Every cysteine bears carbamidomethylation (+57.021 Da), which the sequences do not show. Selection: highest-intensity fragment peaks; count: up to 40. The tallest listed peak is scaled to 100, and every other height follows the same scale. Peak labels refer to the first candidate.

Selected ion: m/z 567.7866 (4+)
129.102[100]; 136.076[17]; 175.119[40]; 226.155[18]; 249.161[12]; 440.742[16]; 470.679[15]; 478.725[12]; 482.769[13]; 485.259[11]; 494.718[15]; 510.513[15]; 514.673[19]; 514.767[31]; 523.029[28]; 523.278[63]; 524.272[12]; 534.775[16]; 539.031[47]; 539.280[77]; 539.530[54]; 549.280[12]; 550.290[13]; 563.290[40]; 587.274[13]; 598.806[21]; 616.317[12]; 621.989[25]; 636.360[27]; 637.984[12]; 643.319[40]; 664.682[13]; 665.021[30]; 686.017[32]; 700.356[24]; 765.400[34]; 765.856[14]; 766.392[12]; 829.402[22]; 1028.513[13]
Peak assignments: y1+ (175.12), y4+ (587.27), y5+ (700.36), y6+ (829.40), y8++ (514.77), y14++ (765.86), y17+++ (643.32), y18+++ (686.02), y19++++ (539.03), b11++ (563.29), y4-CH4SO+ (523.28), y5-CH4SO+ (636.36), y6-CH4SO+ (765.40), y8-CH4SO++ (482.77), y19++++ M+1 (539.28), y19++++ M+2 (539.53)
Possible identities:
- DPKQRLGGGSEDAKEIM[Oxidation]QHR, 90%
Chemical formula: C92H154N32O33S; Calculated mass: 2267.1077 Da; Error: +4.2 ppm; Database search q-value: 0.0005; Protein: RAC-alpha serine/threonine-protein kinase (AKT1, P31749); Precursor neutral mass: 2267.117 Da; Order not fixed by the main ion series: Q4-L6, G7-E11, A13-K14, M17-H19

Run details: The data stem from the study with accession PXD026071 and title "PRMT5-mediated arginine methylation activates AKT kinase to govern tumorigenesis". Species: Homo sapiens. Conditions of this sample: strain: HEK293T; material: cells; genotype: HA-AKT1 overexpression; time: 48 h post transfection; extract: HA immunoprecipitation, AKT1 gel band. The peptides come from proteins digested with trypsin. Mass spectrometer Orbitrap Fusion Lumos, fragmentation HCD.